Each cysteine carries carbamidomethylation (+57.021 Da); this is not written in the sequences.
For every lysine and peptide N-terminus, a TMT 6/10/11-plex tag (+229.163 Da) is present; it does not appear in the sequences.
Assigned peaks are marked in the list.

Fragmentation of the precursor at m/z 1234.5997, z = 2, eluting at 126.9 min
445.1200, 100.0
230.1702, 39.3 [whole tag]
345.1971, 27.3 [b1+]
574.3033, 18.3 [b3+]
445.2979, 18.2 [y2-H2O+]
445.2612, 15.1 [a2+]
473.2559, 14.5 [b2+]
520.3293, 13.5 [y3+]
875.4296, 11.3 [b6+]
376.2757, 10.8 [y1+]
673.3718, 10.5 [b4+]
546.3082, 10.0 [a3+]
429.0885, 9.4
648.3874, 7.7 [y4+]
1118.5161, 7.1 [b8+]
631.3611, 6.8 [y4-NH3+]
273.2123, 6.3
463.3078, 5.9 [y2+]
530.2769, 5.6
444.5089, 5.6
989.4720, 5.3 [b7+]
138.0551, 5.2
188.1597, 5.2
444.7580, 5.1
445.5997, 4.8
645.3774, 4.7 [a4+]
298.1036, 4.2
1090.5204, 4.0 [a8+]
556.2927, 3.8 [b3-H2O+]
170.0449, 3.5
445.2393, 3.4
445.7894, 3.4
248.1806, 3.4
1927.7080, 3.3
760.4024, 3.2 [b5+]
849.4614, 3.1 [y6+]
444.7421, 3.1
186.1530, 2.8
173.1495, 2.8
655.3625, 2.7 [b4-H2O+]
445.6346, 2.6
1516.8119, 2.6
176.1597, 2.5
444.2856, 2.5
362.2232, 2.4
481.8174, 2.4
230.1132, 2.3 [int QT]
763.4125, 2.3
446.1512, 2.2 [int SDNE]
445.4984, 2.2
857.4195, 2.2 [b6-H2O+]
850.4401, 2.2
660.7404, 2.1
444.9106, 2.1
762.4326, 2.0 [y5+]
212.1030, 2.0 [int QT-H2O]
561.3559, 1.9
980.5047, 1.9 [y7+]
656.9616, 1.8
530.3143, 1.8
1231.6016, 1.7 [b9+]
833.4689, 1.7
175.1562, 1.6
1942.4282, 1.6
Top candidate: DQTVSDNELQEMSNQGSK
Confidence in the match: very high, 99%
Modified residues: only the fixed ones | Elemental formula: C94[13C]8H168N26[15N]2O40S | Matched intensity: 55% | Cleavages seen: 16 of 17 | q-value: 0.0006 | Organism: Homo sapiens | Measured neutral mass: 2467.185 Da | Termini: one end was not made by the enzyme | Order taken from the database: Q10-E11

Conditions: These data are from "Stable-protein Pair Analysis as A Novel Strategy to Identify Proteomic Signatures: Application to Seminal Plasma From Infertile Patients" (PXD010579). The specimen is from Homo sapiens. Recorded for this sample: material: seminal plasma. The proteins were cleaved with trypsin. Setup: LTQ Orbitrap Velos, HCD.